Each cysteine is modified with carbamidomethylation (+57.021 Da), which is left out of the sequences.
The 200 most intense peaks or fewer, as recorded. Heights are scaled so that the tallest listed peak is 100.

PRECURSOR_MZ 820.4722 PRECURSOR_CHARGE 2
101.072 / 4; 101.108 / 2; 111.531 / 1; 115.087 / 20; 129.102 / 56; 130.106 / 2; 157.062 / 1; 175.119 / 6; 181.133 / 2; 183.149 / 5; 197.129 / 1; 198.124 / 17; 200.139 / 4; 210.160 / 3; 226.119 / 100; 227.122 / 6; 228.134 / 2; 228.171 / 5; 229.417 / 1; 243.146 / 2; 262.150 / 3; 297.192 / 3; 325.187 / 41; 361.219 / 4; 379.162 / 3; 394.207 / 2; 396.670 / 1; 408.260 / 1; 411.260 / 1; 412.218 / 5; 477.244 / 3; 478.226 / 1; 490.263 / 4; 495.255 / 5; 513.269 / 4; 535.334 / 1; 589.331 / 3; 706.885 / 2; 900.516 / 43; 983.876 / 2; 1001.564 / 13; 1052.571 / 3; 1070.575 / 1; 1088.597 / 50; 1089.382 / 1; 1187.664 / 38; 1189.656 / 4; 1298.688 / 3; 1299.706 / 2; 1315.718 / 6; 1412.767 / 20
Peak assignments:
- y1, 175.119
- y2, 262.150
- y3, 361.219
- y4, 490.263
- y5, 589.331
- y8, 900.516
- y9, 1001.564
- y10, 1088.597
- y11, 1187.664
- y12, 1315.718
- y13, 1412.767
- y13²⁺, 706.885
- b2, 228.171
- y10-H2O, 1070.575
- y12-NH3, 1298.688
- b2-H2O, 210.160
- a1, 101.108
- internal VP, 197.129
- internal PQ-CO, 198.124
- internal QV-CO, 200.139
- internal PQ, 226.119
- internal QV, 228.134
- internal VPQ, 325.187
- internal PTLV, 411.260
- internal PQVS, 412.218
- internal PQVST, 513.269
- Q immonium, 101.072
- internal PQ+i, 227.122
Peptide candidates:
- KVPQVSTPTLVEVSR (near certain)
Mods: none; Monoisotopic mass: 1638.9305 Da; Precursor mass error: -0.4 ppm; Bonds covered: 11 of 14; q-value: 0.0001; Order not shown by the fragments: K1-V2, P8-L10

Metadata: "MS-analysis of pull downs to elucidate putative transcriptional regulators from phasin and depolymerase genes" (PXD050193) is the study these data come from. Species of origin: Cupriavidus necator H16. Sample details: strain: Re2058/pCB113 (derived from H16); material: promoter pull-down eluate from crude protein extract; medium: mineral salts medium with canola oil and urea; treatment: promoter DNA pull-down. Enzyme: trypsin. Tandem mass spectra were obtained on Q Exactive HF. Fragment peaks have been charge-reduced to 1+ wherever their charge could be determined.